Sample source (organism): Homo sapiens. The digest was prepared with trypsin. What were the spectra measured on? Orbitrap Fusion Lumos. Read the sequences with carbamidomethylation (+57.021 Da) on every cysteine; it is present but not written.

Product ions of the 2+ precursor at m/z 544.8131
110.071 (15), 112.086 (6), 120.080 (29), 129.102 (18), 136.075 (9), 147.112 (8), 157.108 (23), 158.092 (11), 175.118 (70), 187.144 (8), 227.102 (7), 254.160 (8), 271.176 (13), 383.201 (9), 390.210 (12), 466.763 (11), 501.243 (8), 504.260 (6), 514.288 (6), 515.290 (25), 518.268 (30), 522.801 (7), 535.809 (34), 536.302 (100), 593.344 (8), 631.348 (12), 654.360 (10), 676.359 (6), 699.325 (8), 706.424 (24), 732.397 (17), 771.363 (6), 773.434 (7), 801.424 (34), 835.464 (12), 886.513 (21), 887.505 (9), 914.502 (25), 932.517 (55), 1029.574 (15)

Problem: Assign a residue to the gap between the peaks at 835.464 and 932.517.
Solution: Gap 97.053: proline (P), residue mass 97.053.

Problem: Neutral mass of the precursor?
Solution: Neutral mass = 2 × (m/z − 1.00728) = 1087.612 Da.

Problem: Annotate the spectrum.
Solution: 175.118 (y1 +R), 593.344 (y5), 706.424 (y6 +I), 835.464 (y7 +E), 932.517 (y8 +P), 466.763 (y8²⁺), 254.160 (b2 +RP), 383.201 (b3 +E), 654.360 (b6 +IGT), 801.424 (b7 +F), 914.502 (b8 +L), 157.108 (y1-H2O), 158.092 (y1-NH3), 271.176 (y2-NH3), 773.434 (a7), 886.513 (a8), 535.809 (p-H2O²⁺), 536.302 (p-NH3²⁺), 227.102 (int. PE), 112.086 (Imm-R-NH3), 120.080 (Imm-F)

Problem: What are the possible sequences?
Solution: RPEIGTFLR
Confidence: high
Probably mixed in: KYEMFAQTLQQSR, 3+, precursor 543.94. Ions: 390.210 (y3), 518.268 (y4), 631.348 (y5), 732.397 (y6)